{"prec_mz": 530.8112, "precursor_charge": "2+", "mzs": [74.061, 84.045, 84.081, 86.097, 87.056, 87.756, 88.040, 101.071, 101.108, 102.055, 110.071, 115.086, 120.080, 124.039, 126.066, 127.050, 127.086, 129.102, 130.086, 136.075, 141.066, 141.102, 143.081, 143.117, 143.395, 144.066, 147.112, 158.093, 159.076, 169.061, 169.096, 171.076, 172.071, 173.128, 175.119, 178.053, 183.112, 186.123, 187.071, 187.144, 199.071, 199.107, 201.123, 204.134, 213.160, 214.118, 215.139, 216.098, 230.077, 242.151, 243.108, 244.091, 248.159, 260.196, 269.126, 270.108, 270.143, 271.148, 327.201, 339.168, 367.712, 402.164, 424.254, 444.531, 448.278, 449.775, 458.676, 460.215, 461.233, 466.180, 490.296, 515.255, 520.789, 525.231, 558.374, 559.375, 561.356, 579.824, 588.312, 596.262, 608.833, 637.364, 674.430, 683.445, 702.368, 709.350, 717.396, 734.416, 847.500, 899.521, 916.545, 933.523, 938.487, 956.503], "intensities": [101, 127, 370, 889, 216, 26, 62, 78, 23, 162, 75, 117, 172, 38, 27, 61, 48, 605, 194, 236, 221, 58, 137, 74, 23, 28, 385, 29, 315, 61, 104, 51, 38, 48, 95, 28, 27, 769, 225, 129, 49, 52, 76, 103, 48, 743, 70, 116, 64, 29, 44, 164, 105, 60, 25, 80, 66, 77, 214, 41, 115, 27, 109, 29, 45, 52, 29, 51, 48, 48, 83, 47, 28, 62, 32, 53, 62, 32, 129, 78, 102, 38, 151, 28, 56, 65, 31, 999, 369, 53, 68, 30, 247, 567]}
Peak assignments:
- y1, 147.112
- y4, 490.296
- y5, 637.364
- y6, 734.416
- y6++, 367.712
- y7, 847.500
- b2, 214.118
- b3, 327.201
- b4, 424.254
- y1-H2O, 129.102
- y1-NH3, 130.086
- y6-NH3, 717.396
- a1, 87.056
- a2, 186.123
- int(VL), 213.160
- int(TN), 216.098
- int(PFTN), 460.215
- int(PFTNK), 588.312
- imm(T), 74.061
- imm(K-NH3), 84.081
- imm(L/I), 86.097
- imm(K), 101.108
- imm(F), 120.080
Candidate: NVLPFTNKK, probability 0.98
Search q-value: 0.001 | From protein: Beta-glucosidase (SAMN05444388_104193, A0A1M5MJ24) | Residues: 416-424 | Precursor neutral mass: 1059.608 Da

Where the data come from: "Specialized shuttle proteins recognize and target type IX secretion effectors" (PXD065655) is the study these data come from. Source organism: Flavobacterium johnsoniae. Sample details: strain: CJ1827 (streptomycin-resistant derivative of ATCC 17061); material: cell lysate; medium: Casitone Yeast Extract (CYE); extract: anti-GFP co-immunoprecipitation after DSSO cross-linking. The digesting enzyme was trypsin. Instrument = Q Exactive Plus. Multiply charged fragments may be listed at their singly charged m/z, since the data were charge-deconvoluted.